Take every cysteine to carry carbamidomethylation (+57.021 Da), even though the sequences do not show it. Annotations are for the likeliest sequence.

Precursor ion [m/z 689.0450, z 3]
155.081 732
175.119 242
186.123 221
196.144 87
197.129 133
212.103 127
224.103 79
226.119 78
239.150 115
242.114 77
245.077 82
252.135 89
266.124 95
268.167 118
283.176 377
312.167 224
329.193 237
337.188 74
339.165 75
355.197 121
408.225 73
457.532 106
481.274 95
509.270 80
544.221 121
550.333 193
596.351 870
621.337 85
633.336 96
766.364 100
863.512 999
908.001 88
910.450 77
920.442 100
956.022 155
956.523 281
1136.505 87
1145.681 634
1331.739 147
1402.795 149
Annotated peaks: 863.512: y9, 596.351: y6, 155.081: b2, 1145.681: y12, 283.176: PGK internal, 956.523: y21²⁺ isotope, 175.119: y1, 329.193: y3, 312.167: y3-NH3, 186.123: GK internal, 550.333: PGKPGI internal, 956.022: y21²⁺, 1402.795: y15, 1331.739: y14, 355.197: PSGL internal, 268.167: PGI internal, 920.442: b11, 252.135: b3, 509.270: PGPSGL internal, 224.103: GPS-H2O internal, 242.114: GPS internal, 339.165: PGPS internal
Likeliest peptide: GPPGPSGLAGEPGKPGIPGLPGR - 0.90
Theoretical neutral mass: 2064.1116 Da | Precursor error: +0.7 ppm | Backbone bonds with an ion: 9 of 22 | From protein: Collagen alpha-1(VII) chain (COL7A1, Q02388) | Residues: 2025-2047 | Species: Homo sapiens | Observed mass: 2064.113 Da

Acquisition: Taxonomy: Homo sapiens. Proteolysis: trypsin. The peptide ions were fragmented by HCD.